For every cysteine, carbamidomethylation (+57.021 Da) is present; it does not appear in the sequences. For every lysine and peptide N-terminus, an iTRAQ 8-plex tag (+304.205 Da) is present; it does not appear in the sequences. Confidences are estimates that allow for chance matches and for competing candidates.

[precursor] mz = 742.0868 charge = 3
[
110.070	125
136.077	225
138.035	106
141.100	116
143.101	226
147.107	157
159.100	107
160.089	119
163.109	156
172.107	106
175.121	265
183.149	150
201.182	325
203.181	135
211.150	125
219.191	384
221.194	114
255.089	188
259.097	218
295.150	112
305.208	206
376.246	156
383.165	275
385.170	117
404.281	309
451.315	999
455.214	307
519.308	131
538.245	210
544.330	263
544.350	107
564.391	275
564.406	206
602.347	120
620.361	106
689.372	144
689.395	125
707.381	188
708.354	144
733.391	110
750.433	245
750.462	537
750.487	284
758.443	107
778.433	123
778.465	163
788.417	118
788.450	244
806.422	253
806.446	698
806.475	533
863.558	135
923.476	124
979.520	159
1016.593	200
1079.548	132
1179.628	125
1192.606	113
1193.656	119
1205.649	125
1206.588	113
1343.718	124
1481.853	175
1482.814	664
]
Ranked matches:
#1 VDTSVPIEDTIGELK (confident)
Formula: C84[13C]14H166N22[15N]2O33
Calculated monoisotopic mass: 2223.2460 Da
Error: -3.3 ppm
Share of listed intensity explained: 36%
Peaks accounted for: 404.281 [b1] | 451.315 [y1] | 455.214 [internal PIED] | 519.308 [b2] | 564.406 [y2] | 602.347 [b3-H2O] | 620.361 [b3] | 689.372 [b4-H2O] | 707.381 [b4] | 750.433 [y11-H2O^2] | 750.462 [y4] | 778.465 [a5] | 788.450 [b5-H2O] | 806.446 [b5] | 863.558 [y5] | 1016.593 [b7] | 1343.718 [b10-H2O]

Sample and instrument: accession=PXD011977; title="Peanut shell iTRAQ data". Organism(s): Arachis hypogaea. Conditions of this sample: run type: fraction series; material: shell; extract: high-pH reversed-phase peptide fraction; itraq channels: mixed treatment conditions. The digest was prepared with trypsin. Note that the instrument was TripleTOF 5600.